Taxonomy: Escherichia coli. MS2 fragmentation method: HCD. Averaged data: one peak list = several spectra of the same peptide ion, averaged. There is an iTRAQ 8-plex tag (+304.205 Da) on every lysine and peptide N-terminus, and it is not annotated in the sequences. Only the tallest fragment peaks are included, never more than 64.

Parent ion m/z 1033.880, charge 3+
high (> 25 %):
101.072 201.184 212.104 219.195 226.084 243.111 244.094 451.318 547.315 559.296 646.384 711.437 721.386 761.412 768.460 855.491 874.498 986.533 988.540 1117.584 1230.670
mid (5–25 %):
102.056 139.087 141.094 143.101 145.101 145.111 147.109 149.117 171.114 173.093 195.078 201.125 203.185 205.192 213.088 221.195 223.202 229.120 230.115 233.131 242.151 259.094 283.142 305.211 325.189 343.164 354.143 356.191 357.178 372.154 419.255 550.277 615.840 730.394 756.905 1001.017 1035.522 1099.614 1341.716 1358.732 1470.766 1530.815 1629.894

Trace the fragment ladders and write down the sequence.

Precursor (3+) at m/z 1033.880: neutral mass 3098.618 Da.

y series, read from the C-terminus, beginning at water plus a proton (19.018):
y1 451.318: +432.300 = K(+304.21)
y3 711.437: +260.119 = a gap that fits L/I + M(+15.99), or P + Y (order open)
y4 768.460: +57.023 = G
y5 855.491: +87.031 = S
y6 986.533: +131.042 = M
y7 1099.614: +113.081 = L/I
y9 1341.716: +242.102 = a gap that fits N + Q (order open)
y10 1470.766: +129.050 = E
From the last y ion to the whole peptide (MH+): 1628.86 = a gap that this step does not resolve

Reading the b ions from the N-terminus, with a proton (1.007) as the start:
b1 419.255: +418.248 = N with the terminal +304.21
b2 547.315: +128.060 = Q
b3 646.384: +99.069 = V
b4 761.412: +115.028 = D
b5 874.498: +113.086 = L/I
b6 988.540: +114.042 = N
b7 1117.584: +129.044 = E
b8 1230.670: +113.086 = L/I
b9 1358.732: +128.062 = Q
b11 1530.815: +172.083 = a gap that fits A + T (order open)
b12 1629.894: +99.079 = V

Partial sequence: NQVDLNELQ{172.083}VE{242.102}LMSG{260.119}K. Read L as L or I.

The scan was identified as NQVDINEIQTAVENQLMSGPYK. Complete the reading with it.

Gap 172.083 -> TA (172.085)
Gap 242.102 -> NQ (242.102)
Gap 260.119 -> PY (260.116)
The whole peptide comes to 3098.617 Da, against 3098.618 measured.

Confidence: confident
Fragment ions: 101.072 -> Imm-Q; 102.056 -> Imm-E; 145.101 -> int TA-CO; 171.114 -> int AV; 173.093 -> int TA; 201.125 -> int DI-CO; 212.104 -> int QT-H2O; 226.084 -> int NE-H2O; 229.120 -> int DI; 230.115 -> int QT; 242.151 -> int IQ; 243.111 -> int NQ; 244.094 -> int NE; 305.211 -> tag ion; 343.164 -> int QVD; 354.143 -> int ENQ-H2O; 356.191 -> int NQL; 357.178 -> int INE; 372.154 -> int ENQ; 419.255 -> b1; 451.318 -> y1; 547.315 -> b2; 646.384 -> b3; 711.437 -> y3; 761.412 -> b4; 768.460 -> y4; 855.491 -> y5; 874.498 -> b5; 986.533 -> y6; 988.540 -> b6; 1099.614 -> y7; 1117.584 -> b7; 1230.670 -> b8; 1341.716 -> y9; 1358.732 -> b9; 1470.766 -> y10; 1530.815 -> b11; 1629.894 -> b12